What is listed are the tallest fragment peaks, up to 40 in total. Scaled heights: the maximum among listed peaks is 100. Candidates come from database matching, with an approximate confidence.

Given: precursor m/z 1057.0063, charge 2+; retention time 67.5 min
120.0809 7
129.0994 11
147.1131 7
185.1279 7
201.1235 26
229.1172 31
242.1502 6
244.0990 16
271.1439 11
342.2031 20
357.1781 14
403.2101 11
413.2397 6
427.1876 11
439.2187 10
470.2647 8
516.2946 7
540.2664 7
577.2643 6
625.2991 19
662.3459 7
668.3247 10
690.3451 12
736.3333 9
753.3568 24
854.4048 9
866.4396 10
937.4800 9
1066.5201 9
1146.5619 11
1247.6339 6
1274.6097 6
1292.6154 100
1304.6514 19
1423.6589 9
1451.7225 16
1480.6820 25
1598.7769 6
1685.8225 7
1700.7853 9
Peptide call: DILAGYGMPEEAIQWYEK - near certain, 99%
Modifications: none | Formula: C97H141N21O30S | Calculated monoisotopic mass: 2111.9874 Da | Cleavages seen: 14 of 17
Fragment ions:
y10	1292.6154
b2	229.1172
a2	201.1235
y12	1480.6820
y5	753.3568
b3	342.2031
y4	625.2991
b7	690.3451
y3	439.2187
y6	866.4396
int PEEAIQ	668.3247
y5-NH3	736.3333
y7	937.4800
y11	1423.6589
y8	1066.5201
b5	470.2647
int PEEAI	540.2664
y1	147.1131
int LA	185.1279
b4	413.2397
int IQ	242.1502
y10-H2O	1274.6097

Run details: Peptides were generated by digestion with trypsin.